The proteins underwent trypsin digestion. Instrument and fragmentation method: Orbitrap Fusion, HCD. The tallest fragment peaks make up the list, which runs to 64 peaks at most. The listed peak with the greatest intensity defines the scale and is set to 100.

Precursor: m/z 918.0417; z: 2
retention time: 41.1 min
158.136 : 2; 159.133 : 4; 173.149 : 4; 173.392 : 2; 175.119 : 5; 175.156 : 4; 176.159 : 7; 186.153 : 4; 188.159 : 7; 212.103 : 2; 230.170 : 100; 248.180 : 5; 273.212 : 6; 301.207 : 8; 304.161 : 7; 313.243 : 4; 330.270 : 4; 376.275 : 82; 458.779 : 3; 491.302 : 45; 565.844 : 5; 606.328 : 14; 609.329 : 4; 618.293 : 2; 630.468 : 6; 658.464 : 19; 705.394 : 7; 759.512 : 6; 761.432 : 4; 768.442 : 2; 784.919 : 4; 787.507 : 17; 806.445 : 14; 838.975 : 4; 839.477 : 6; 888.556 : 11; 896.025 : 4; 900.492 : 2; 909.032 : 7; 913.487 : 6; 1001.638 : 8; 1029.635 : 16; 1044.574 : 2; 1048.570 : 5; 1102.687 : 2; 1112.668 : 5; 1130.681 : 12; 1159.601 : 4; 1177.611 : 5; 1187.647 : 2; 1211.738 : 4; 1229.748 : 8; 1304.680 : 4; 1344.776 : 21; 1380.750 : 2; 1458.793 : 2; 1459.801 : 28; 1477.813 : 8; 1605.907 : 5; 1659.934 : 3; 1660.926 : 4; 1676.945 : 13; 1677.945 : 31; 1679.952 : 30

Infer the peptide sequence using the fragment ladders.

Precursor record: m/z 918.0417 | charge 2+ | neutral mass 1834.069 Da.

Reading from the C-terminal end, the y series starts at water plus a proton (19.018):
y1 376.275: +357.257 = K(+229.16)
y2 491.302: +115.027 = D
y3 606.328: +115.026 = D
y4 705.394: +99.066 = V
y5 806.445: +101.051 = T
y7 1048.570: +242.125 = tentatively E + L/I, order unknown
y8 1177.611: +129.041 = E
From the last y ion to the whole peptide (MH+): 657.47 = tentatively A + K(+229.16), after taking off the terminal +229.16, order unknown

Reading from the N-terminal end, the b series starts at a proton (1.007):
b1 301.207: +300.200 = A with the terminal +229.16
b2 658.464: +357.257 = K(+229.16)
b3 787.507: +129.043 = E
b5 1029.635: +242.128 = tentatively E + L/I, order unknown
b6 1130.681: +101.046 = T
b7 1229.748: +99.067 = V
b8 1344.776: +115.028 = D
b9 1459.801: +115.025 = D
Subtracting water and the last b ion from MH+: 357.26 = K(+229.16)

Putting the steps together: [TMT6plex]-AK[TMT6plex]E<242.128>TVDDK[TMT6plex]. This is not a full sequence.

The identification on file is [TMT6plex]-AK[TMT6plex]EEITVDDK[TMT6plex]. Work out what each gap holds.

- EI: calculated 242.127, observed 242.128
Its calculated mass is 1834.066 Da, and the precursor gives 1834.069.

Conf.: 0.99
What each peak is:
  376.275 y1
  491.302 y2
  606.328 y3
  705.394 y4
  806.445 y5
  1048.570 y7
  1177.611 y8
  301.207 b1
  658.464 b2
  787.507 b3
  1029.635 b5
  1130.681 b6
  565.844 b6++
  1229.748 b7
  1344.776 b8
  1459.801 b9
  1159.601 y8-H2O
  1112.668 b6-H2O
  1211.738 b7-H2O
  273.212 a1
  630.468 a2
  759.512 a3
  1001.638 a5
  1102.687 a6
  909.032 precursor-H2O++
  230.170 tag ion